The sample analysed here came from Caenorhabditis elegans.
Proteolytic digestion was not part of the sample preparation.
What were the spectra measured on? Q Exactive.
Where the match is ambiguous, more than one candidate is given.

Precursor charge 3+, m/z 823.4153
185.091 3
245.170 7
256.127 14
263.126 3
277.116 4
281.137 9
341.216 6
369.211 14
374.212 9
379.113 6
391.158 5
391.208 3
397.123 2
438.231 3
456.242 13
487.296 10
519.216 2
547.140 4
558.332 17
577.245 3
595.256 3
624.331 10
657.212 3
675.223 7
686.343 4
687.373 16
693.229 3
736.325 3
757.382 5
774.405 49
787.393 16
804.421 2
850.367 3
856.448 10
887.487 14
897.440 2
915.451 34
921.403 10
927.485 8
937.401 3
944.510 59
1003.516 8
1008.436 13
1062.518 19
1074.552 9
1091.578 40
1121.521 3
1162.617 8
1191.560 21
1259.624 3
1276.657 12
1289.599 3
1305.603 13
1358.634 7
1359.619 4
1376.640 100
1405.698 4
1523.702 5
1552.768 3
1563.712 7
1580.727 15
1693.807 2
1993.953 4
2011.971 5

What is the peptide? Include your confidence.
  SPAISPAYQFENAFGLSEALERA (fairly confident)

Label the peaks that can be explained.
1376.640 is b13, 915.451 is b9, 1191.560 is b11, 1062.518 is b10, 787.393 is b8, 1580.727 is b15, 256.127 is b3, 369.211 is b4, 1305.603 is b12, 456.242 is b5, 624.331 is b7, 1074.552 is y10-18, 927.485 is y9-18, 1563.712 is b15-17, 1358.634 is b13-18, 341.216 is a4, 1523.702 is b14, 391.158 is int. FEN, 757.382 is y7-18, 1359.619 is b13-17, 277.116 is int. FE, 185.091 is b2, 438.231 is b5-18, 736.325 is int. PAYQFE, 1259.624 is y12-18, 519.216 is int. QFEN, 897.440 is b9-18, 1693.807 is b16